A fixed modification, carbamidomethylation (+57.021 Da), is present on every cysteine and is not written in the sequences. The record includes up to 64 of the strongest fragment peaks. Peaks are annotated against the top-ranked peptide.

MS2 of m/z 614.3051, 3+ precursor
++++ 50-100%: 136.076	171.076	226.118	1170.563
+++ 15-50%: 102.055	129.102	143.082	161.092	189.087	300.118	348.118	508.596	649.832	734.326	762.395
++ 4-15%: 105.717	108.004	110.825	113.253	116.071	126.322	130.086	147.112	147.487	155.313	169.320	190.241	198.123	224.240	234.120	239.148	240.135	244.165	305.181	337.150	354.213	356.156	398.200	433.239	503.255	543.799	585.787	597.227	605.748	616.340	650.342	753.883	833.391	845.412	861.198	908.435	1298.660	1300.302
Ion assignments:
y1 +K	147.11
y4 +NNQ	503.26
y5 +L	616.34
y7 +ND	845.41
y10 +PID	1170.56
y10++	585.79
y11 +K	1298.66
y11++	649.83
y13++ +PQ	762.40
y13+++	508.60
b2 +ST	189.09
y1-H2O	129.10
y1-NH3	130.09
y13-NH3++	753.88
b2-H2O	171.08
b3-H2O	300.12
a2	161.09
internal PQK	354.21
imm(E)	102.06
Proposed peptide: STEPQKPIDNDLNNQK, secure, 99%
Elemental formula: C76H125N23O30
Calculated monoisotopic mass: 1839.8963 Da
Precursor error: -1.5 ppm
Share of listed intensity explained: 49%
Bond coverage: 8 of 15
Neutral mass: 1839.893 Da

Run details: The study's record names Dictyostelium discoideum and Salmonella enterica subsp. enterica serovar Typhimurium str. 14028S. Conditions of this sample: fraction: gel slice 7. The digesting enzyme was trypsin. Run on Q Exactive, fragmented with HCD.